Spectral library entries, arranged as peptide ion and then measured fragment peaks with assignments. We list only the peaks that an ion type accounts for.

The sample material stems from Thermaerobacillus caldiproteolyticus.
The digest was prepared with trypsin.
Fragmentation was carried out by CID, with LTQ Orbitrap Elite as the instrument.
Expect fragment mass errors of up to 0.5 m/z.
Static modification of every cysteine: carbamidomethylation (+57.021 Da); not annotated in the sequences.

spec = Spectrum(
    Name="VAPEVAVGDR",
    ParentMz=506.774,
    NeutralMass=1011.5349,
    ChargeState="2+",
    mzs=[843.47, 842.37, 810.40, 666.29, 638.32, 617.32, 616.32, 567.22, 517.22, 497.28, 496.15, 446.17, 421.71, 347.07, 174.96],
    intensities=[60, 117, 25, 47, 38, 15, 67, 32, 42, 384, 39, 35, 999, 35, 33],
    ann=["y8 13C", "y8", "a9", "b7", "a7", "y6 13C", "y6", "b6", "y5", "precursor-H2O++", "b5", "y4", "y8++", "y3", "y1"]
)
Estimated confidence: 0.99

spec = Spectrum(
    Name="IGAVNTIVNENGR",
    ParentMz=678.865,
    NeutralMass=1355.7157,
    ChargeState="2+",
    mzs=[1107.58, 1017.55, 1016.54, 999.50, 998.57, 995.67, 994.51, 903.44, 902.48, 802.42, 801.43, 768.46, 751.44, 750.53, 689.35, 688.37, 669.47, 651.44, 590.28, 589.26, 556.28, 538.29, 475.21, 455.24, 438.17, 346.15, 341.16, 313.19, 242.09],
    intensities=[154, 297, 527, 108, 72, 102, 237, 171, 265, 154, 391, 90, 122, 117, 377, 999, 257, 299, 177, 532, 124, 120, 118, 69, 76, 141, 124, 161, 73],
    ann=["b11-H2O", "y9 13C", "y9", "y9-NH3", "y9-H2O", "b10-NH3 13C", "b10-NH3", "y8 13C", "y8", "y7 13C", "y7", "b8", "b8-NH3", "b8-H2O", "y6 13C", "y6", "b7", "b7-H2O", "y5 13C", "y5", "b6", "b6-H2O", "y4", "b5", "b5-NH3", "y3", "b4", "a4", "b3"]
)
Estimated confidence: 0.99

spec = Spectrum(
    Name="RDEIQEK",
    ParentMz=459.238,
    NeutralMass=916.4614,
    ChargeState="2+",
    mzs=[772.35, 771.34, 761.33, 754.30, 743.37, 647.26, 646.35, 643.34, 642.29, 625.17, 614.27, 518.28, 517.26, 515.23, 514.22, 497.27, 486.21, 450.53, 404.18, 402.17, 401.16, 387.11, 386.16, 373.25, 276.07, 272.06, 258.04, 147.00],
    intensities=[372, 940, 67, 95, 139, 44, 111, 284, 910, 87, 78, 33, 221, 142, 562, 31, 47, 999, 66, 78, 331, 123, 119, 36, 176, 157, 356, 114],
    ann=["b6 13C", "b6", "y6", "b6-NH3", "y6-H2O or a6", "y5 13C", "y5", "b5 13C", "b5", "b5-NH3", "a5", "y4 13C", "y4", "b4 13C", "b4", "b4-NH3", "a4", "precursor-H2O++", "y3", "b3 13C", "b3", "y3-NH3", "y3-H2O or b6++", "a3", "y2", "b2", "b4++ or y2-H2O", "y1"]
)
Estimated confidence: 0.99